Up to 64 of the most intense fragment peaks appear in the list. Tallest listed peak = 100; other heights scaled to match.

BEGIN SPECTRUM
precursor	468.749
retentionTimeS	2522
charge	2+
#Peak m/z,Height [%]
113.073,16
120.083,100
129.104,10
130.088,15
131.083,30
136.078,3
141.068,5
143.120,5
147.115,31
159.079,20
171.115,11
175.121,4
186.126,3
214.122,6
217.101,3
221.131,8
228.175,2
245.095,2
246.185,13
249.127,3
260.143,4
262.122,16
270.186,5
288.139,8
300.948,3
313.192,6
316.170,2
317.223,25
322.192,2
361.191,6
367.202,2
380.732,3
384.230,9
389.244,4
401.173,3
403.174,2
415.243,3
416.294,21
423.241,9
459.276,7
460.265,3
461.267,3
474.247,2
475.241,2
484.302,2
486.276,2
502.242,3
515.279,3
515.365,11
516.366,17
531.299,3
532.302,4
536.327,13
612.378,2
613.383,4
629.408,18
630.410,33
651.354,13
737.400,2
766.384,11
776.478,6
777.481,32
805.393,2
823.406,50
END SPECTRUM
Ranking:
- IGDDITFR (prob. 0.99)
Mods: none; Calculated monoisotopic mass: 935.4712 Da; Share of listed intensity explained: 33%; Backbone bonds with an ion: 7 of 7; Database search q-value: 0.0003; Neutral mass: 935.483 Da
Peaks accounted for: 120.083 [F immonium], 143.120 [a2], 171.115 [b2], 175.121 [y1], 322.192 [y2], 401.173 [b4], 423.241 [y3], 536.327 [y4], 651.354 [y5], 766.384 [y6], 805.393 [y7-H2O], 823.406 [y7]
Probable second peptide in the scan: GTFNVVAVK (2+, m/z 467.78): 147.115 [y1], 159.079 [b2], 246.185 [y2], 317.223 [y3], 416.294 [y4], 515.365 [y5], 629.408 [y6], 776.478 [y7]

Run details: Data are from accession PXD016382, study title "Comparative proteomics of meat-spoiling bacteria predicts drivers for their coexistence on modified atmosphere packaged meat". Conditions of this sample: material: bacterial cells; medium: meat simulation medium; time: exponential growth phase. Proteins were subjected to digestion with trypsin. How were the spectra acquired? On Q Exactive HF-X, using HCD.